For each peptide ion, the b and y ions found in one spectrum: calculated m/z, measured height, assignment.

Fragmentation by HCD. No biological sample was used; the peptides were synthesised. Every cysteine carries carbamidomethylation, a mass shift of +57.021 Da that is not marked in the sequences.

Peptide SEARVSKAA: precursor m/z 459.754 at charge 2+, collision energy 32
161.09	470	y2
217.08	290	b2
289.19	70	y3
351.72	230	y7++
379.71	140	b7++
415.23	999	b8++
444.22	110	b4
543.29	100	b5
630.32	330	b6
702.43	220	y7
758.42	819	b7

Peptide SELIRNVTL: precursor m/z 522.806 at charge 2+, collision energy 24
132.10	350	y1
217.08	869	b2
233.15	939	y2
330.17	380	b3
332.22	20	y3
357.20	50	b6++
406.73	300	b7++
414.77	180	y7++
446.26	20	y4
457.26	959	b8++
479.29	10	y8++
599.35	90	b5
602.36	380	y5
713.39	130	b6
715.45	460	y6
812.46	999	b7
828.53	719	y7
913.51	410	b8

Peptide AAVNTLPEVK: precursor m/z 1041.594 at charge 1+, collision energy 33
143.08	20	b2
147.11	30	y1
242.15	60	b3
246.18	300	y2
356.19	60	b4
375.22	40	y3
457.24	180	b5
472.28	999	y4
570.32	50	b6
585.36	90	y5
686.41	40	y6
800.45	30	y7
899.52	10	y8

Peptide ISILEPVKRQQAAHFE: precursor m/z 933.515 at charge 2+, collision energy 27
201.12	80	b2
295.13	40	y2
314.21	190	b3
427.29	90	b4
432.19	380	y3
503.22	140	y4
556.33	70	b5
574.26	90	y5
655.85	579	y11++
702.32	30	y6
717.92	20	b13++
720.37	130	y12++
776.92	220	y13++
786.45	999	b14++
830.38	30	y7
833.46	150	y14++
859.99	799	b15++
876.97	170	y15++
986.48	120	y8
1036.65	40	b9
1114.58	70	y9
1164.71	30	b10
1213.64	20	y10
1292.77	80	b11
1310.70	579	y11
1363.81	80	b12
1434.84	230	b13
1439.74	110	y12
1552.82	50	y13

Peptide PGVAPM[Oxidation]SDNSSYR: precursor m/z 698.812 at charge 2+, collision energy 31
155.08	480	b2
175.12	40	y1
254.15	949	b3
325.19	829	b4
338.18	20	y2
422.24	30	b5
425.21	20	y3
488.20	30	y8++
512.25	50	y4
536.72	739	y9++
569.28	20	b6
572.24	240	y10++
626.29	160	y5
741.32	40	y6
771.33	20	b8
828.35	140	y7
975.38	60	y8
1072.44	999	y9
1143.47	210	y10
1242.54	20	y11
1299.56	60	y12

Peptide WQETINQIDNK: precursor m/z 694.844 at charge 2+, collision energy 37
147.11	311	y1
261.16	999	y2
315.15	522	b2
376.18	710	y3
444.19	111	b3
489.27	488	y4
617.33	233	y5
731.37	677	y6
945.50	266	y8
1074.54	278	y9

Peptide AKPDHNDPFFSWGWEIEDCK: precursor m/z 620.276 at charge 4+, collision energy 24
147.11	150	y1
200.14	100	b2
307.14	230	y2
332.65	170	y5++
389.68	100	b7++
422.17	230	y3
490.21	150	y7++
511.74	80	b9++
518.72	60	y8++
551.21	679	y4
562.59	120	b14+++
585.27	150	b10++
605.60	40	b15+++
611.76	30	y9++
628.79	350	b11++
663.32	20	b6
664.30	959	y5
686.31	100	b17+++
721.83	180	b12++
728.81	40	y11++
750.34	999	b13++
778.35	90	b7
793.34	669	y6
843.38	400	b14++
850.87	30	y13++
907.90	410	b15++
908.39	460	y14++
964.44	40	b16++
979.42	130	y7
1036.44	190	y8
1169.54	30	b10
1256.57	30	b11

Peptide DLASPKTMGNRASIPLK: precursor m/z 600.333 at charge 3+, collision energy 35
147.11	874	y1
229.12	999	b2
260.20	187	y2
300.16	562	b3
357.25	770	y3
387.19	146	b4
543.81	42	y10++
586.30	21	b11++
594.33	291	y11++
621.82	21	b12++
658.38	104	y12++
665.33	416	b13++
706.91	562	y13++
713.38	146	b7
721.87	500	b14++
750.42	250	y14++
770.40	83	b15++
785.94	291	y15++
826.94	104	b16++
955.57	42	y9
1086.61	42	y10
1187.66	83	y11

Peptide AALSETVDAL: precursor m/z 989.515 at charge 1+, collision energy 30
143.08	190	b2
203.14	190	y2
256.17	999	b3
318.17	238	y3
343.20	809	b4
472.24	619	b5
573.29	872	b6
672.36	365	b7
787.38	460	b8

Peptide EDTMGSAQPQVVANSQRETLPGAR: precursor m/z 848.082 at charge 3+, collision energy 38
175.12	380	y1
245.08	290	b2
246.16	20	y2
303.18	20	y3
346.12	230	b3
400.23	360	y4
513.31	90	y5
557.80	40	y10++
614.36	140	y6
614.82	40	y11++
621.22	10	b6
650.34	110	y12++
699.88	130	y13++
743.40	90	y7
749.41	90	y14++
813.44	60	y15++
861.97	999	y16++
926.00	110	y17++
961.51	150	y18++
1005.03	100	y19++
1033.54	300	y20++
1099.06	40	y21++
1149.58	10	y22++
1299.68	10	y12

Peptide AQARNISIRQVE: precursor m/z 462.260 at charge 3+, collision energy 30
148.06	190	y1
200.10	130	b2
505.80	140	b9++
531.29	100	y4
541.28	220	b5
557.82	60	y9++
569.83	340	b10++
593.34	999	y10++
619.36	180	b11++
644.37	170	y5
657.37	250	y11++
731.40	390	y6
741.40	60	b7

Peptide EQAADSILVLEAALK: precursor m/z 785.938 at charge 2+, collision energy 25
147.11	70	y1
258.11	549	b2
260.20	80	y2
329.15	210	b3
331.23	100	y3
400.18	100	b4
402.27	160	y4
515.21	70	b5
531.31	260	y5
602.24	50	b6
644.40	529	y6
657.39	10	y13++
715.33	80	b7
721.42	20	y14++
743.47	500	y7
828.41	50	b8
856.55	999	y8
927.48	50	b9
969.63	290	y9
1040.56	20	b10
1056.67	430	y10
1169.60	10	b11
1171.69	539	y11
1242.73	360	y12
1311.68	10	b13
1313.77	539	y13